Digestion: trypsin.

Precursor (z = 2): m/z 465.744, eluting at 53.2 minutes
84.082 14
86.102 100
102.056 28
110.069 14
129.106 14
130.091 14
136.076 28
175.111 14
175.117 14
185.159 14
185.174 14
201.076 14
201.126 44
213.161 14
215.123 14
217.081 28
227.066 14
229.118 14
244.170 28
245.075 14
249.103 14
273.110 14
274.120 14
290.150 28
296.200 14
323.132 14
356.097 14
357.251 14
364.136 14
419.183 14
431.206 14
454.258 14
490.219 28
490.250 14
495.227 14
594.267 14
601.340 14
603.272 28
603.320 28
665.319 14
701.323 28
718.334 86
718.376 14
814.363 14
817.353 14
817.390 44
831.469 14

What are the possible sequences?
- VIDIAEDR (99%)

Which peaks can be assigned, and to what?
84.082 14 unassigned
86.102 100 unassigned
102.056 28 immonium E
110.069 14 unassigned
129.106 14 unassigned
130.091 14 unassigned
136.076 28 unassigned
175.111 14 unassigned
175.117 14 y1
185.159 14 a2
185.174 14 unassigned
201.076 14 unassigned
201.126 44 unassigned
213.161 14 b2
215.123 14 unassigned
217.081 28 unassigned
227.066 14 unassigned
229.118 14 unassigned
244.170 28 unassigned
245.075 14 unassigned
249.103 14 unassigned
273.110 14 y2-NH3
274.120 14 unassigned
290.150 28 y2
296.200 14 unassigned
323.132 14 unassigned
356.097 14 unassigned
357.251 14 unassigned
364.136 14 unassigned
419.183 14 y3
431.206 14 unassigned
454.258 14 unassigned
490.219 28 y4
490.250 14 unassigned
495.227 14 unassigned
594.267 14 unassigned
601.340 14 unassigned
603.272 28 unassigned
603.320 28 y5
665.319 14 unassigned
701.323 28 y6-NH3
718.334 86 y6
718.376 14 unassigned
814.363 14 y7-NH3
817.353 14 unassigned
817.390 44 unassigned
831.469 14 unassigned

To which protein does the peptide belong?
Carbamoyl phosphate synthase large chain (carB, O25577, Helicobacter pylori), residues 667 to 674.

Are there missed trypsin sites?
Count: 0.

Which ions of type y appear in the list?
y1, y2, y3, y4, y5 and y6.